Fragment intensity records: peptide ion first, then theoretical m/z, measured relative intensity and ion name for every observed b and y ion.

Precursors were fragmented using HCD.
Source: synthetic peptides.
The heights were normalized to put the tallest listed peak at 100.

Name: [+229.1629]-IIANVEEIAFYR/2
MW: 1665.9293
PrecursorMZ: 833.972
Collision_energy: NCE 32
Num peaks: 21
175.119 32 y1
338.182 7 y2
343.254 100 b1
456.338 51 b2
485.251 6 y3
527.375 26 b3
641.418 22 b4
669.372 26 y5
740.487 22 b5
798.414 20 y6
869.529 21 b6
927.457 16 y7
998.572 40 b7
1026.526 11 y8
1111.656 16 b8
1140.568 22 y9
1182.693 18 b9
1211.605 46 y10
1324.690 73 y11
1329.762 9 b10
1492.825 5 b11

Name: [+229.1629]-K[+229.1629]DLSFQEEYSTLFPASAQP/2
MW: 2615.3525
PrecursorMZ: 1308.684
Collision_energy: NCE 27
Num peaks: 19
244.129 5 y2
570.288 62 y6
587.428 2 b1
702.455 5 b2
717.357 21 y7
799.927 5 b9^2+
843.443 5 b10^2+
893.967 17 b11^2+
950.509 50 b12^2+
1024.043 100 b13^2+
1072.569 5 b14^2+
1108.088 14 b15^2+
1151.604 16 b16^2+
1187.123 14 b17^2+
1251.152 73 b18^2+
1306.741 3 b7
1435.783 3 b8
1598.847 3 b9
1900.010 4 b12

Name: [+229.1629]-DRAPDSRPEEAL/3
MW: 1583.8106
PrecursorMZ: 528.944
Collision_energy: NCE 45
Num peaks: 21
132.102 62 y1
203.139 19 y2
251.153 100 b2^2+
286.671 10 b3^2+
332.182 1 y3
335.198 6 b4^2+
345.197 31 b1
392.711 98 b5^2+
436.227 12 b6^2+
501.298 3 b2
514.278 3 b7^2+
558.277 6 y5
562.804 1 b8^2+
620.818 5 y11^2+
691.847 2 b10^2+
784.415 6 b5
801.410 22 y7
871.447 2 b6
916.437 2 y8
1013.490 6 y9
1084.527 2 y10

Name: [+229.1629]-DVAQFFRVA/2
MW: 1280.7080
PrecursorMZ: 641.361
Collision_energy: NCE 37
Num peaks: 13
189.123 6 y2
345.197 44 b1
444.266 23 b2
492.293 5 y4
515.303 32 b3
547.303 70 b7^2+
596.837 9 b8^2+
639.361 11 y5
643.361 100 b4
767.420 15 y6
790.430 66 b5
838.457 33 y7
937.525 95 y8

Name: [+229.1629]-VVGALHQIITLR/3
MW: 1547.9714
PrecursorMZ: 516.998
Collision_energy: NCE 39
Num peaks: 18
175.119 25 y1
288.203 4 y2
329.239 13 b1
389.251 11 y3
403.758 20 b6^2+
428.307 8 b2
440.772 12 y7^2+
467.787 32 b7^2+
485.328 27 b3
502.335 34 y4
524.329 8 b8^2+
556.366 100 b4
610.877 2 y11^2+
615.419 56 y5
669.450 91 b5
743.477 62 y6
806.509 5 b6
880.536 11 y7

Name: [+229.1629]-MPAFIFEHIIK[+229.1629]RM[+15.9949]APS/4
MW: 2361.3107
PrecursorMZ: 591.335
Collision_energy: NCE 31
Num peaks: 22
203.103 26 y2
361.211 24 b1
433.259 13 y9^3+
458.263 2 b2
467.771 2 y6^2+
476.273 4 y10^3+
524.313 10 y7^2+
525.296 12 y11^3+
529.301 55 b3
562.990 5 y12^3+
580.855 24 y8^2+
596.021 2 b11^3+
601.815 9 b8^2+
649.384 42 y9^2+
676.369 100 b4
713.906 26 y10^2+
787.440 43 y11^2+
789.453 36 b5
843.982 9 y12^2+
917.516 4 y13^2+
936.521 5 b6
1065.564 8 b7

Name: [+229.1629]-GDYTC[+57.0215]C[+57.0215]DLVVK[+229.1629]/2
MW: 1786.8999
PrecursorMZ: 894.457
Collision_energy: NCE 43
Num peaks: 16
287.192 14 b1
376.276 44 y1
402.219 100 b2
475.344 29 y2
565.282 24 b3
574.413 10 y3
666.330 16 b4
687.497 8 y4
802.524 1 y5
826.360 8 b5
962.554 1 y6
986.391 3 b6
1101.418 48 b7
1122.585 1 y7
1214.502 8 b8
1313.570 3 b9

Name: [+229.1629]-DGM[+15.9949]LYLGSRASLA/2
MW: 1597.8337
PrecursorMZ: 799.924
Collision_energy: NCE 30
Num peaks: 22
203.139 12 y2
290.171 3 y3
345.197 100 b1
361.208 2 y4
402.219 15 b2
517.309 9 y5
549.254 13 b3
604.341 6 y6
619.824 22 b9^2+
655.342 7 b10^2+
661.363 25 y7
662.338 16 b4
698.858 16 b11^2+
755.400 21 b12^2+
774.447 22 y8
825.401 16 b5
937.510 17 y9
938.485 16 b6
995.507 4 b7
1050.594 11 y10
1082.539 2 b8
1254.651 11 y12

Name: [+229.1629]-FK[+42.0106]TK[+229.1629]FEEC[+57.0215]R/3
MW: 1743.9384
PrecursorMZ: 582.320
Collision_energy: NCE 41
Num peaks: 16
175.119 50 y1
335.150 100 y2
377.239 19 b1
464.192 19 y3
503.328 40 b4^2+
547.344 21 b2
549.284 5 y6^2+
576.863 20 b5^2+
593.235 8 y4
599.808 7 y7^2+
641.384 30 b6^2+
648.392 12 b3
684.861 15 y8^2+
705.905 25 b7^2+
740.303 14 y5
1198.609 5 y7

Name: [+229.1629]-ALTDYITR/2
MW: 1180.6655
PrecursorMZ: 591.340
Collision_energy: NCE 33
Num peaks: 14
175.119 39 y1
276.167 4 y2
301.207 23 b1
389.251 3 y3
414.291 12 b2
515.339 6 b3
552.314 86 y4
630.366 100 b4
667.341 3 y5
768.389 9 y6
793.429 33 b5
881.473 13 y7
906.513 15 b6
1007.561 11 b7